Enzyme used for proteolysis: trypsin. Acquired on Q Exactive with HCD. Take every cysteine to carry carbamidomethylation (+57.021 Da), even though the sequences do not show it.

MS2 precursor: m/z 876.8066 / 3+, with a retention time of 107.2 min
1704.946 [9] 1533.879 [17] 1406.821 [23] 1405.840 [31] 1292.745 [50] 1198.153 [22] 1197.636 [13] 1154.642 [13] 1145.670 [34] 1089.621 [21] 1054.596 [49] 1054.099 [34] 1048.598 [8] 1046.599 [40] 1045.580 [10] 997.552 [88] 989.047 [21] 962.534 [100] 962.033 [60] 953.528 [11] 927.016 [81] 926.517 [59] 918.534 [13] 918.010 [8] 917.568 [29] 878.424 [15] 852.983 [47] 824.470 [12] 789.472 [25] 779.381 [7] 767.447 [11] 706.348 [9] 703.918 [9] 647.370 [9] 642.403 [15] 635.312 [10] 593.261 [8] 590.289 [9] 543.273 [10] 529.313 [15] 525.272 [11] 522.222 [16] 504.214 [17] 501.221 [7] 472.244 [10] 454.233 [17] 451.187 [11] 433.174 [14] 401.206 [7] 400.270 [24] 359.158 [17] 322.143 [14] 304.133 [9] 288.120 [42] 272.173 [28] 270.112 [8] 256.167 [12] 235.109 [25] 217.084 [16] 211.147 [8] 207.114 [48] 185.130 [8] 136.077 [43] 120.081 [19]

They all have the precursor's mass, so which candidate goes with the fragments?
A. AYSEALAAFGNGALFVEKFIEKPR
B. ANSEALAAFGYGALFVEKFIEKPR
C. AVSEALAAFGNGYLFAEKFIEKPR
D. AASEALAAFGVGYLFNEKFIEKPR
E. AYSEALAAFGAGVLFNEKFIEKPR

The peptide is AYSEALAAFGNGALFVEKFIEKPR (A). Ion matches (b and y): 27 for A, 12 for B, 7 for C, 9 for D and 22 for E.

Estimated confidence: almost certain, 99%
Peak identities:
y17++ isotope: 962.534
y18++: 997.552
y16++ isotope: 927.016
y17++: 962.033
y16++: 926.517
y10: 1292.745
y19++ isotope: 1054.596
a2: 207.114
y15++: 852.983
Imm-Y: 136.077
internal-SEA: 288.120
y8: 1046.599
y9: 1145.670
y19++: 1054.099
y11: 1405.840
y7: 917.568
y2: 272.173
b2: 235.109
y6: 789.472
y3: 400.270
y18-NH3++: 989.047
y20++: 1089.621
Imm-F: 120.081
y13: 1533.879
b5-H2O: 504.214
internal-SE: 217.084
b5: 522.222
y4: 529.313
y5: 642.403
b4-H2O: 433.174
b3: 322.143
y22++: 1197.636
internal-ALA: 256.167
y14++: 824.470
y17-NH3++: 953.528
y13++: 767.447
b4: 451.187
y19-NH3++: 1045.580
b6: 635.312
b3-H2O: 304.133
y15: 1704.946
b7: 706.348
internal-AL: 185.130
internal-SEA-H2O: 270.112
y16-NH3++: 918.010
internal-SEAL: 401.206